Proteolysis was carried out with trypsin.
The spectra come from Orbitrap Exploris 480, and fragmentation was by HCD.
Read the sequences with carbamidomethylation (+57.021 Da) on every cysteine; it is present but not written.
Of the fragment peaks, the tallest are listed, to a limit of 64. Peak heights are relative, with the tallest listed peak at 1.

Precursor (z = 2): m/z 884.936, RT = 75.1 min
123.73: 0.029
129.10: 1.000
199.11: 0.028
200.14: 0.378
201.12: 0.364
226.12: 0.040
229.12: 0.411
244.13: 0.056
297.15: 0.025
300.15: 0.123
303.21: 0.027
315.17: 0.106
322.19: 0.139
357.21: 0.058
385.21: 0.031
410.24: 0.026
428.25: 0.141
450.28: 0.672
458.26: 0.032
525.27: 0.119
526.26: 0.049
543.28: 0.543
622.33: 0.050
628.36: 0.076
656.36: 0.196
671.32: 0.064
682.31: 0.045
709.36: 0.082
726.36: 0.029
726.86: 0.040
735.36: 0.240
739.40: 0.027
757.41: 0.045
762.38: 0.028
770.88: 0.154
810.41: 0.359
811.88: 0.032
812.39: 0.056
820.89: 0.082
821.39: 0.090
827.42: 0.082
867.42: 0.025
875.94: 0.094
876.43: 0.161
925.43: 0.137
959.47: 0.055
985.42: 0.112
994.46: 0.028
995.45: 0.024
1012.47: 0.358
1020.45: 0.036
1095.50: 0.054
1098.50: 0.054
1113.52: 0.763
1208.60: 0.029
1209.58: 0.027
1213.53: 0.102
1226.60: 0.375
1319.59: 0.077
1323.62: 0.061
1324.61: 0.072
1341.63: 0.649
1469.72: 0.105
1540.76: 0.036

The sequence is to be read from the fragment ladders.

The precursor sits at m/z 884.936 with charge 2+, so the neutral mass is 1767.857 Da.

y ladder as read from the C-terminus, with water plus a proton (19.018) as the base:
y2 303.21: +284.19 = a gap (could be K + R, in either order)
y3 450.28: +147.07 = F
y5 622.33: +172.05 = a gap (could be D + G, in either order)
y6 709.36: +87.03 = S
y7 810.41: +101.05 = T
y8 925.43: +115.02 = D
y9 1012.47: +87.04 = S
y10 1113.52: +101.05 = T
y11 1226.60: +113.08 = L/I
y12 1341.63: +115.03 = D
y13 1469.72: +128.09 = K
y14 1540.76: +71.04 = A
Final y -> MH+: 228.10 = a gap (could be D + L/I, or E + V, or M + P, or N + N, in either order)

b series | from N-terminus | start H+ (1.007):
b2 229.12: +228.11 = a gap (could be D + L/I, or E + V, or M + P, in either order)
b3 300.15: +71.03 = A
b4 428.25: +128.10 = K
b5 543.28: +115.03 = D
b6 656.36: +113.08 = L/I
b7 757.41: +101.05 = T
b9 959.47: +202.06 = a gap (could be A + M, or D + S, in either order)
b ion 1319.59: +360.12 = a gap of unknown composition
From the end of the b ladder to the whole peptide (MH+, less water): 431.26 = a gap of unknown composition

Sequence with mass gaps: <228.11>AKDLTSDTS<172.05>F<284.19>. I and L are not distinguished.

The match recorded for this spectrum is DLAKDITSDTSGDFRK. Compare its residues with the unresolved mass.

The gap of 228.11 is DL, calculated 228.111.
The gap of 172.05 is GD, calculated 172.048.
The gap of 284.19 is RK, calculated 284.196.
Its calculated mass is 1767.864 Da, and the precursor gives 1767.857.

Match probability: 99%
Identified fragments: 129.10 y1-H2O+ | 1113.52 y10+ | 450.28 y3+ | 1341.63 y12+ | 543.28 b5+ | 229.12 b2+ | 200.14 internal AK | 1226.60 y11+ | 201.12 a2+ | 810.41 y7+ | 1012.47 y9+ | 735.36 y13++ | 656.36 b6+ | 876.43 p-NH3++ | 770.88 y14++ | 428.25 b4+ | 925.43 y8+ | 300.15 b3+ | 525.27 b5-H2O+ | 315.17 internal AKD | 1469.72 y13+ | 875.94 p-H2O++ | 827.42 y15++ | 709.36 y6+ | 1319.59 b13+ | 628.36 a6+ | 1324.61 y12-NH3+ | 671.32 y12++ | 1323.62 y12-H2O+ | 357.21 internal KDI | 244.13 internal KD | 959.47 b9+ | 1095.50 y10-H2O+ | 622.33 y5+ | 757.41 b7+ | 726.86 y13-NH3++ | 1540.76 y14+ | 811.88 b15++ | 458.26 internal KDIT | 726.36 y13-H2O++ | 1208.60 y11-H2O+ | 994.46 y9-H2O+ | 762.38 y14-NH3++ | 303.21 y2+ | 1209.58 y11-NH3+ | 739.40 b7-H2O+ | 410.24 b4-H2O+ | 995.45 y9-NH3+